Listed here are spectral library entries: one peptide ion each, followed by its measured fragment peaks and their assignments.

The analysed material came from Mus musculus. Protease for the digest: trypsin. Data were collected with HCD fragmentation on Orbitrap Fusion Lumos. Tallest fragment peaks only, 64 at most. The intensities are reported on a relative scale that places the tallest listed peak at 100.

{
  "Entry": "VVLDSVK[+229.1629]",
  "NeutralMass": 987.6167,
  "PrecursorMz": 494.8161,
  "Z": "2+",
  "peak_list": [[136.076,3],[159.113,4],[171.149,94,"a2"],[178.204,4],[183.113,5],[185.165,11,"internal VL-CO"],[189.123,3],[199.071,3],[199.144,44,"b2"],[201.123,9,"internal LD-CO"],[213.160,5,"internal VL"],[219.116,3],[229.118,12,"internal LD"],[230.170,42,"cleaved tag"],[245.095,5],[269.681,3],[284.124,3],[298.140,7,"internal LDS-H2O"],[301.680,13],[302.171,2],[305.218,3],[312.156,5],[313.244,2],[316.151,6,"internal LDS"],[319.216,3],[328.704,3],[330.166,5],[330.270,3],[337.217,3],[344.164,2],[351.215,5],[369.213,3],[376.276,96,"y1"],[386.261,4],[400.749,3],[455.318,44],[457.334,3,"y2-H2O"],[471.349,3],[475.345,32,"y2"],[485.329,2],[485.817,3],[529.366,4],[538.355,3],[544.366,3,"y3-H2O"],[558.364,3],[562.376,100,"y3"],[602.354,14],[609.429,3],[628.434,5],[631.377,11],[637.424,4],[659.393,10,"y4-H2O"],[673.427,6],[677.403,84,"y4"],[701.422,10],[772.478,6,"y5-H2O"],[790.487,64,"y5"],[800.485,3],[813.485,2],[830.506,9],[831.506,10],[833.519,7],[834.516,11],[889.555,3,"y6"]]
}
Conf.: 99%

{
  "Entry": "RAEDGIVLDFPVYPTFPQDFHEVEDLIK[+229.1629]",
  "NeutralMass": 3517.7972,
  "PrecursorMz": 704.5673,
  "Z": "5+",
  "peak_list": [[120.081,63,"F immonium"],[136.075,21,"Y immonium"],[169.133,32,"internal PV-CO"],[171.113,5,"internal GI"],[178.203,52],[181.097,14,"internal PT-H2O"],[197.128,31,"internal PV"],[199.107,6,"internal PT"],[226.118,4,"internal PQ"],[229.118,8,"internal LD"],[230.170,9,"cleaved tag"],[235.108,6],[328.165,9],[328.187,8,"internal VLD"],[341.145,13,"internal PQD"],[344.161,6],[360.192,10,"internal PVY"],[376.276,100,"y1"],[414.177,5,"internal FHE"],[472.215,32,"b4"],[488.214,9,"internal FPQD"],[489.360,50,"y2"],[529.237,27,"b5"],[549.231,5],[602.444,17,"y3"],[614.326,27,"a6"],[625.272,5,"internal PQDFH"],[642.321,65,"b6"],[713.395,23,"a7"],[717.471,15,"y4"],[741.389,51,"b7"],[754.316,13,"internal PQDFHE"],[826.478,5,"a8"],[841.445,5],[846.513,20,"y5"],[849.949,28,"y12(2+)"],[853.385,7],[854.474,8,"b8"],[897.518,4],[923.483,7,"y13(2+)"],[923.986,10,"y13(2+) 13C"],[945.582,22,"y6"],[952.483,4],[969.500,100,"b9"],[982.426,5],[1022.535,9,"y15(2+)"],[1074.624,15,"y7"],[1097.454,15],[1099.476,6],[1116.569,30,"b10"],[1210.534,5],[1211.683,12,"y8"],[1244.519,5],[1245.527,5],[1284.695,7,"a12"],[1312.689,10,"b12"],[1313.692,12,"b12 13C"],[1359.755,5],[1442.625,9],[1443.627,14],[1447.757,6,"a13"],[1475.764,6,"b13"],[1698.890,4,"y12"],[1699.892,7,"y12 13C"]]
}
Conf.: 99%

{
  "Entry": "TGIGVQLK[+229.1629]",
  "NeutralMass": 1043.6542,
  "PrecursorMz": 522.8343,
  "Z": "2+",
  "peak_list": [[136.076,1],[143.118,7,"internal GI-CO"],[157.097,6,"internal GV"],[159.076,12,"b2"],[171.113,7,"internal GI"],[178.203,5],[197.128,7],[197.165,2],[198.087,2],[210.124,2],[213.123,11],[214.155,3,"internal QL-CO"],[225.123,1],[225.160,2],[227.139,3],[228.134,9,"internal VQ"],[230.170,26,"cleaved tag"],[242.150,2,"internal QL"],[244.166,2,"a3"],[254.150,7,"b3-H2O"],[256.166,2],[258.145,3],[272.161,9,"b3"],[282.181,2],[283.177,3],[284.161,4],[285.156,10,"internal GVQ"],[288.203,1],[297.156,6],[299.208,3],[300.208,15],[301.187,4,"a4"],[309.213,1],[311.171,7,"b4-H2O"],[315.166,4],[326.208,5],[329.182,15,"b4"],[331.254,2],[355.198,1],[359.249,2,"y1-NH3"],[375.273,2],[376.276,100,"y1"],[378.252,2],[382.245,4],[383.229,4],[398.240,2,"internal IGVQ"],[400.256,8,"a5"],[410.240,2,"b5-H2O"],[428.250,3,"b5"],[475.344,3],[489.360,88,"y2"],[499.345,2],[505.318,3],[513.830,2,"parent-H2O(2+)"],[538.299,2,"b6-H2O"],[599.408,13,"y3-H2O"],[600.392,43,"y3-NH3"],[617.418,99,"y3"],[646.315,2],[716.486,22,"y4"],[738.470,2],[756.481,8,"y5-NH3"],[773.508,74,"y5"],[886.591,2,"y6"]]
}
Conf.: 99%

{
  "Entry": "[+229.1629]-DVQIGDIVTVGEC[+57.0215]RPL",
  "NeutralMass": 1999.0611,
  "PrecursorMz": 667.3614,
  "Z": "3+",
  "peak_list": [[120.080,8],[133.043,2,"C(cam) immonium"],[136.075,5],[173.128,7,"internal VT-CO"],[175.118,2],[178.199,5],[178.206,4],[183.112,2,"internal VT-H2O"],[183.149,2],[184.096,4],[185.164,2,"internal IV-CO"],[201.123,6,"internal VT"],[213.159,2,"internal IV"],[229.118,2,"internal DI"],[229.154,7,"y2"],[230.170,8,"cleaved tag"],[247.128,2],[258.145,1,"internal TVG"],[275.117,2],[286.139,6,"internal IGD"],[286.665,3],[300.112,5],[320.696,2],[343.208,3],[345.197,5,"b1"],[362.155,2],[368.229,2,"y3-NH3"],[376.275,17],[416.270,2,"a2"],[444.265,9,"b2"],[447.313,2],[461.291,3],[473.328,6],[489.359,6],[503.203,4,"internal GEC[+57.0215]R"],[504.335,2],[538.297,2],[544.329,3,"a3"],[545.286,12,"y4"],[546.381,2],[572.324,41,"b3"],[602.272,2],[618.267,4],[643.434,2],[657.412,2,"a4"],[674.328,5,"y5"],[685.408,10,"b4"],[703.319,2],[731.350,38,"y6"],[742.429,6,"b5"],[818.381,2],[830.419,13,"y7"],[856.453,2],[857.456,100,"b6"],[887.439,2],[917.451,2],[931.465,29,"y8"],[942.546,2,"a7"],[951.470,2],[970.540,18,"b7"],[1030.535,10,"y9"],[1069.609,3,"b8"],[1143.617,2,"y10"],[1152.647,5,"b9-H2O"]]
}
Conf.: 99%